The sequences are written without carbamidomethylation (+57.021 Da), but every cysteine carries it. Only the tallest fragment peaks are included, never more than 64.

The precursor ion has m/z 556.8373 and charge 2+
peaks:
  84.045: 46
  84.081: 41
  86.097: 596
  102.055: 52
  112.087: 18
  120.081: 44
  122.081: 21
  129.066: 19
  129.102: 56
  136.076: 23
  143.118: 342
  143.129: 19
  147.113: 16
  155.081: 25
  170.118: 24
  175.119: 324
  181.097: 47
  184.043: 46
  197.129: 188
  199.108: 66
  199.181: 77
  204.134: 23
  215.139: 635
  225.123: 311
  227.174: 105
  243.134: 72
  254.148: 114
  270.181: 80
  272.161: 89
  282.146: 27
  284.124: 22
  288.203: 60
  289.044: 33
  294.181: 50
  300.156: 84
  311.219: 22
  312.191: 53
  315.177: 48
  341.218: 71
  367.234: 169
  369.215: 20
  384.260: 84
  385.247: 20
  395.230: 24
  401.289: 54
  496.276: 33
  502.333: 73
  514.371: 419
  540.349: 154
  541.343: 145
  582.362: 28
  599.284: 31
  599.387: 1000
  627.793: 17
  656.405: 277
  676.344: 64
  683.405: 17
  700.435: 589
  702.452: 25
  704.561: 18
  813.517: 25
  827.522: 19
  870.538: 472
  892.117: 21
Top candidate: ELGITPTIIR [firm, 99%]
Calculated monoisotopic mass: 1111.6601 Da
Error: -0.1 ppm
Cleavages seen: 8 of 9
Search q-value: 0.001
Source protein: Probable aminopeptidase NPEPL1 (Npepl1, Q6NSR8)
Position in protein: 207-216
Taxon: Mus musculus
Fragment assignments: 84.05 [E-H2O immonium], 86.10 [L/I immonium], 102.06 [a1], 112.09 [R-NH3 immonium], 175.12 [y1], 181.10 [TP-H2O internal], 199.11 [TP internal], 199.18 [II-CO internal], 215.14 [a2], 225.12 [b2-H2O], 227.17 [II internal], 243.13 [b2], 272.16 [a3], 282.15 [b3-H2O], 288.20 [y2], 294.18 [ITP-H2O internal], 300.16 [b3], 312.19 [ITP internal], 369.22 [GITP internal], 384.26 [y3-NH3], 385.25 [LGIT internal], 395.23 [b4-H2O], 401.29 [y3], 496.28 [b5-H2O], 502.33 [y4], 582.36 [y5-NH3], 599.39 [y5], 683.41 [y6-NH3], 700.44 [y6], 813.52 [y7], 870.54 [y8]

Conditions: Species: Mus musculus. Digested with trypsin. The peptides were measured on Q Exactive HF.